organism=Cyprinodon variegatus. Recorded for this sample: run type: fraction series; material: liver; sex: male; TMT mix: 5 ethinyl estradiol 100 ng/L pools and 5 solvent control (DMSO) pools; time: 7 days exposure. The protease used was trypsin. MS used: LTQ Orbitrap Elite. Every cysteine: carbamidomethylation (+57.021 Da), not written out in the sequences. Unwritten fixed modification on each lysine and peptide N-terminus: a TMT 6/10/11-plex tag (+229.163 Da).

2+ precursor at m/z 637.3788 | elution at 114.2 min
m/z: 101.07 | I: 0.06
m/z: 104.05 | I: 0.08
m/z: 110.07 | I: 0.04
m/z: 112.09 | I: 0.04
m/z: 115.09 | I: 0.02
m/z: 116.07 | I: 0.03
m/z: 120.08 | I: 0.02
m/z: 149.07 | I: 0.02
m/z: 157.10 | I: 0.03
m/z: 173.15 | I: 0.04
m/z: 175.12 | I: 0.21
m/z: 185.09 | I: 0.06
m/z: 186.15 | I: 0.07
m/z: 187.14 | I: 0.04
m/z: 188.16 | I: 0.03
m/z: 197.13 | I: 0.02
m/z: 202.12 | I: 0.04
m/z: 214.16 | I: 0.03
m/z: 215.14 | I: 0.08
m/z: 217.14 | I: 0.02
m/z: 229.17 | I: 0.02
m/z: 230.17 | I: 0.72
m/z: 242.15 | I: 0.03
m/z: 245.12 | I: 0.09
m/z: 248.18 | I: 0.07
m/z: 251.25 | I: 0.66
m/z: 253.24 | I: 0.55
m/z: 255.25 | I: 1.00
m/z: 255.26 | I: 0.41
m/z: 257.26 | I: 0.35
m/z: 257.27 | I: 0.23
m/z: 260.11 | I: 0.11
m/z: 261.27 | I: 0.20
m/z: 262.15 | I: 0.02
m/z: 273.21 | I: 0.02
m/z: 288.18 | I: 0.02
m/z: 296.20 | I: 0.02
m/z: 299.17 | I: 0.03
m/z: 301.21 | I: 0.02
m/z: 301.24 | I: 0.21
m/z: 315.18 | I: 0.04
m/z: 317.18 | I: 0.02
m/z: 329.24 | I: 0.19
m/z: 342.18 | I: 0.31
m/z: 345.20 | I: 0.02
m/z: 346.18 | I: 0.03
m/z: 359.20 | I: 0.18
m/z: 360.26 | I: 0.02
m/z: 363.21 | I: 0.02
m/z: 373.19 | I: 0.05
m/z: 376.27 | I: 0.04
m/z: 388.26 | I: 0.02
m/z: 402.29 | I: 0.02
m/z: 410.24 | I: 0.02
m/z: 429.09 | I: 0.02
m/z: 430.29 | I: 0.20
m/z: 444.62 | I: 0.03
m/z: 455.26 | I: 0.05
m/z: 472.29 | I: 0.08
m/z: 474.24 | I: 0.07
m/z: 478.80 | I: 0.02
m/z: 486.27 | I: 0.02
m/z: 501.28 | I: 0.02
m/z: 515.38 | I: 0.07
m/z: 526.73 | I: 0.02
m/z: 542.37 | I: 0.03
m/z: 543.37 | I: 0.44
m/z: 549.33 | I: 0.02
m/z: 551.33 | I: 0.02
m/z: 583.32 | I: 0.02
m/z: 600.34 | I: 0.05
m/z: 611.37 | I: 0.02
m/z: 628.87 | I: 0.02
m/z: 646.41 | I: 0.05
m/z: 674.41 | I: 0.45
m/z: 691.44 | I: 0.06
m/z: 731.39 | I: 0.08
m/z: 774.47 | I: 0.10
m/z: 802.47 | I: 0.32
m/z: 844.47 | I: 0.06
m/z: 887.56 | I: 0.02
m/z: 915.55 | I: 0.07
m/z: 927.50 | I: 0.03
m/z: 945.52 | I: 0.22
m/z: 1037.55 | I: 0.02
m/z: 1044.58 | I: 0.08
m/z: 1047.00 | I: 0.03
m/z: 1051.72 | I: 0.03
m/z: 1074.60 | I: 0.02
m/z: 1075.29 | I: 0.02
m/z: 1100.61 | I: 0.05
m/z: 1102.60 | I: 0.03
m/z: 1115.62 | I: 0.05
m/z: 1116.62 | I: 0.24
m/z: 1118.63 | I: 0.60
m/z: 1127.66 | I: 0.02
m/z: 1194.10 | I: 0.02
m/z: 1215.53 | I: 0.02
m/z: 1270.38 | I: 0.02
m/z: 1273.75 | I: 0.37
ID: VTLMQLPSR (confidence 0.99)
Elemental formula: C53[13C]4H101N14[15N]O15S
Calculated mass: 1272.7427 Da
Error: +0.3 ppm
Explained intensity: 45%
Bond coverage: 8 of 8
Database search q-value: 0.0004
Neutral mass: 1272.743 Da
Residues whose order the peaks leave open: none
Peaks accounted for: cleaved tag (230.17), b4 (674.41), b3 (543.37), precursor (1273.75), b5 (802.47), y3-NH3 (342.18), y8 (945.52), a1 (301.24), y1 (175.12), b2 (430.29), b1 (329.24), y3 (359.20), a5 (774.47), y2-NH3 (245.12), y4 (472.29), y6 (731.39), Imm-M (104.05), a3 (515.38), b6 (915.55), int TLMQ (474.24), Imm-Q (101.07), y7 (844.47), a4 (646.41), int LMQ (373.19), y5 (600.34), y4-NH3 (455.26), Imm-R-NH3 (112.09), int TLM (346.18), y8-H2O (927.50), y2 (262.15), y5-NH3 (583.32), int LMQL (486.27), a2 (402.29), a6 (887.56)